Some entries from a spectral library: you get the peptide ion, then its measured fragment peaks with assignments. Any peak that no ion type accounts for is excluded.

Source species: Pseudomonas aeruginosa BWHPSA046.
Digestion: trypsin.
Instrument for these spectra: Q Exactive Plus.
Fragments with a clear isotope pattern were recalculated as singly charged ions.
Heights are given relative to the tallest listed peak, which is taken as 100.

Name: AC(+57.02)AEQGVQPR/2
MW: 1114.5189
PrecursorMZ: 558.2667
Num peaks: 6
232.075 41 b2
272.174 23 y2
556.318 33 y5
684.377 28 y6
813.418 32 y7
884.454 100 y8
Est. probability: 99%

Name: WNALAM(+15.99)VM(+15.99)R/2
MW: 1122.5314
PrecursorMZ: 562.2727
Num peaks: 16
86.097 100 L/I immonium
87.056 10 N immonium
158.094 5 y1-NH3
159.091 71 W immonium
175.119 41 y1
284.104 26 b2-NH3
301.130 18 b2
355.139 5 b3-NH3
372.168 12 b3
421.223 7 y3
575.295 15 y5-CH4SO
639.293 18 y5
688.385 22 y6-CH4SO
752.382 12 y6
759.416 18 y7-CH4SO
823.418 16 y7
Est. probability: 99%

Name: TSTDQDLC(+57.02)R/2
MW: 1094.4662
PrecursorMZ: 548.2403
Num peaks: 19
84.045 27 Q-NH3 immonium
86.097 26 L/I immonium
88.040 12 D immonium
101.071 49 Q immonium
112.088 12 R-NH3 immonium
161.092 70 a2
171.076 35 b2-H2O
175.119 46 y1
189.087 63 b2
199.071 9 TD-H2O internal
217.083 10 TD internal
272.126 6 b3-H2O
335.150 29 y2
448.232 33 y3
563.262 39 y4
674.297 8 y5-NH3
691.317 82 y5
806.343 56 y6
907.391 100 y7
Est. probability: 99%

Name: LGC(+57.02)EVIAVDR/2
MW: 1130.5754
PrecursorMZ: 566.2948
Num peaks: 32
84.045 2 E-H2O immonium
86.097 90 L/I immonium
88.040 2 D immonium
102.055 2 E immonium
133.043 34 C(cam) immonium
143.118 7 a2
158.093 8 y1-NH3
171.113 14 b2
175.119 30 y1
218.059 7 GC(+57.02) internal
262.086 9 C(+57.02)E-CO internal
290.080 19 C(+57.02)E internal
290.145 11 y2
303.147 4 a3
331.142 18 b3
347.100 11 GC(+57.02)E internal
389.148 11 C(+57.02)EV internal
389.215 10 y3
432.193 2 a4
446.173 5 GC(+57.02)EV internal
460.186 11 b4
460.252 58 y4
472.238 4 y8-H2O 2+
481.243 8 y8 2+
531.261 5 a5
559.254 7 b5
573.336 100 y5
672.403 60 y6
783.434 5 y7-H2O
801.447 52 y7
961.480 17 y8
1018.498 48 y9
Est. probability: 99%